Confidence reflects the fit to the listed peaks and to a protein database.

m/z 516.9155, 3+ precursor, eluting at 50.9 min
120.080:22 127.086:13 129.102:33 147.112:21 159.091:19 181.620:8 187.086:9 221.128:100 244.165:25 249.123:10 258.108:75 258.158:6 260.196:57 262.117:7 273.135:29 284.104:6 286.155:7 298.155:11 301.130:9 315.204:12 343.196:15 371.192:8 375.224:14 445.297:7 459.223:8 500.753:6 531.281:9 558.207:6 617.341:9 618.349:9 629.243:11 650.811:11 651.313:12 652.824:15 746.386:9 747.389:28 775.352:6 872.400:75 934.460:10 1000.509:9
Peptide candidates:
1. TFNWKPEDTDAPK - very strong
Formula: C70H101N17O23 | Calculated mass: 1547.7256 Da | Mass error: -0.6 ppm
Fragment annotation:
120.080 22 Imm-F
127.086 13 ?
129.102 33 y1-H2O
147.112 21 y1
159.091 19 Imm-W
181.620 8 ?
187.086 9 ?
221.128 100 a2
244.165 25 y2
249.123 10 b2
258.108 75 ?
258.158 6 ?
260.196 57 ?
262.117 7 internal FN
273.135 29 internal NW-CO
284.104 6 ?
286.155 7 ?
298.155 11 ?
301.130 9 internal NW
315.204 12 y3
343.196 15 ?
371.192 8 ?
375.224 14 ?
445.297 7 ?
459.223 8 ?
500.753 6 y9++
531.281 9 y5
558.207 6 internal PEDTD
617.341 9 ?
618.349 9 ?
629.243 11 internal PEDTDA
650.811 11 y11++
651.313 12 y11++ isotope
652.824 15 ?
746.386 9 ?
747.389 28 ?
775.352 6 y7
872.400 75 y8
934.460 10 ?
1000.509 9 y9

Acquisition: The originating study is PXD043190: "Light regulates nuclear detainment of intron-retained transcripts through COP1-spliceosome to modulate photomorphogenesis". Source organism: Arabidopsis thaliana. Recorded for this sample: genotype: DCS2 overexpression (YFP tag); treatment: immunoprecipitation bait DCS2 (YFP tag). Digestion: trypsin. Tandem mass spectra were obtained on Orbitrap Fusion by means of HCD fragmentation.